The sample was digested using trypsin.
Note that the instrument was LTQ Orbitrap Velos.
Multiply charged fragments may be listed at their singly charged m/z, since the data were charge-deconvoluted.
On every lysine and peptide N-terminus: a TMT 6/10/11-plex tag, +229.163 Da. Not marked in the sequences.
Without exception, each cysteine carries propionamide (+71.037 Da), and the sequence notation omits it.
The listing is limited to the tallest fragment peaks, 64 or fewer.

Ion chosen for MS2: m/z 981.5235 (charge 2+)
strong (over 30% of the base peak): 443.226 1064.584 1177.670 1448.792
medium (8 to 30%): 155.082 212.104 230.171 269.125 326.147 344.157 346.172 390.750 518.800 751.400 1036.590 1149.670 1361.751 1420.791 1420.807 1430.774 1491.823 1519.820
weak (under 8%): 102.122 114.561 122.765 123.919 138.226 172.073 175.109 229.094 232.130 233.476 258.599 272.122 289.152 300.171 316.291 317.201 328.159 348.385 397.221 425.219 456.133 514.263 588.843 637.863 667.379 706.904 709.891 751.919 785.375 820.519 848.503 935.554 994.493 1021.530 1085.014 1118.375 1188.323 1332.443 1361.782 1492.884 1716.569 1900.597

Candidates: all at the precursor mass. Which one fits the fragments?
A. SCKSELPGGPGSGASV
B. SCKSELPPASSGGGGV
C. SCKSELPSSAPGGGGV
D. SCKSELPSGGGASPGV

C. The b and y ion matches total 6 for A, 10 for B, 14 for C and 9 for D.

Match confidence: confident, 99%
Interpreted peaks:
- 155.082: internal-PG
- 172.073: internal-GGG
- 175.109: y2
- 212.104: internal-PGG
- 229.094: internal-GGGG
- 230.171: whole tag
- 232.130: y3
- 269.125: internal-PGGG
- 289.152: y4
- 317.201: b1
- 326.147: internal-PGGGG
- 346.172: y5
- 443.226: y6
- 514.263: y7
- 751.400: b10-H2O^2+
- 785.375: y10
- 820.519: a3
- 848.503: b3
- 1036.590: a5
- 1064.584: b5
- 1149.670: a6
- 1177.670: b6
- 1361.751: b8
- 1420.791: a9
- 1430.774: b9-H2O
- 1448.792: b9
- 1491.823: a10
- 1519.820: b10